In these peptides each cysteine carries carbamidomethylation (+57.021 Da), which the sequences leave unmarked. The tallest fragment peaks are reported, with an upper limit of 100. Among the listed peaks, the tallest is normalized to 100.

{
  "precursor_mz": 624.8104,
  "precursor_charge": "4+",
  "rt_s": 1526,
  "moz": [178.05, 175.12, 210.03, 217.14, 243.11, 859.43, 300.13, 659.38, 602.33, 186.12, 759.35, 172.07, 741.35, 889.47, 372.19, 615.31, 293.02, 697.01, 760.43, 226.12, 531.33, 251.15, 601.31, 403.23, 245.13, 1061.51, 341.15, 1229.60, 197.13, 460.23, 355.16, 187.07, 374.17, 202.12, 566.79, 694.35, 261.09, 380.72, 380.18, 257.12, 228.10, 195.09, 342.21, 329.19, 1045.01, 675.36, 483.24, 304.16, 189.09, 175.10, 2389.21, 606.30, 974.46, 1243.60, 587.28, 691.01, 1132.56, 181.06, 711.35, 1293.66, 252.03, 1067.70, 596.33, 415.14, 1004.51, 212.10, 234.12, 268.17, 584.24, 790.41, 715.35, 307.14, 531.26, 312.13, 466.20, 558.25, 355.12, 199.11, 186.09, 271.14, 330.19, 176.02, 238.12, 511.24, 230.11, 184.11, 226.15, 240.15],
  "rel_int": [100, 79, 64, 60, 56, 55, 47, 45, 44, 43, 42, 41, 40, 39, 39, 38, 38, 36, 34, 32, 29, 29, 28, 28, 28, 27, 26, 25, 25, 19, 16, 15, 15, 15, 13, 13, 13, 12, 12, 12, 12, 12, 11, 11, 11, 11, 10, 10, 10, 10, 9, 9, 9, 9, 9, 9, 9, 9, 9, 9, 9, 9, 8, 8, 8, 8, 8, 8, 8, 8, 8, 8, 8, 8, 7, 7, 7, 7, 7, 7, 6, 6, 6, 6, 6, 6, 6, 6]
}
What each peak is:
| m/z | ion |
|---|---|
| 175.12 | y1 |
| 304.16 | y2 |
| 403.23 | y3 |
| 202.12 | y3^2 |
| 531.33 | y4 |
| 659.38 | y6 |
| 330.19 | y6^2 |
| 760.43 | y7 |
| 380.72 | y7^2 |
| 889.47 | y8 |
| 1004.51 | y9 |
| 1061.51 | y10 |
| 531.26 | y10^2 |
| 1132.56 | y11 |
| 566.79 | y11^2 |
| 1229.60 | y12 |
| 615.31 | y12^2 |
| 245.13 | b2 |
| 374.17 | b3 |
| 606.30 | b5-H2O |
| 217.14 | a2 |
| 172.07 | int GGG |
| 212.10 | int TGA-H2O |
| 226.12 | int PAG |
| 230.11 | int TGA |
| 341.15 | int PAGD |
Putative peptide: LMELHGEGGGTGKPAGDETGAKVER
Chance of being right: 0.99
Elemental formula: C103H170N32O38S | Calculated monoisotopic mass: 2495.2075 Da | Share of listed intensity explained: 37% | Bond coverage: 13 of 24 | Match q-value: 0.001 | Protein match: Small ribosomal subunit protein eS1A (rps3a-a, Q801S3) | Residues whose order the peaks leave open: L1-M2, L4-K13, G20-A21

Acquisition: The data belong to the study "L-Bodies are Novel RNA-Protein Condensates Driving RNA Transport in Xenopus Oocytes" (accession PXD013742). Origin (species): Xenopus laevis. The study isolates L-bodies, RNA-protein condensates involved in RNA localization in Xenopus oocytes, and characterizes their proteome. Cross-linked stage II oocyte lysate was separated by size-exclusion chromatography, and void-volume fraction pools were immunoprecipitated with antibodies against an hnRNP protein or Staufen, or with control IgG, for LC-MS/MS. Experimental condition: material: oocyte lysate, cross-linked, size-exclusion void-volume fractions; time: stage II oocyte; treatment: control IgG immunoprecipitation. The proteins underwent trypsin digestion. Instrument: Q Exactive.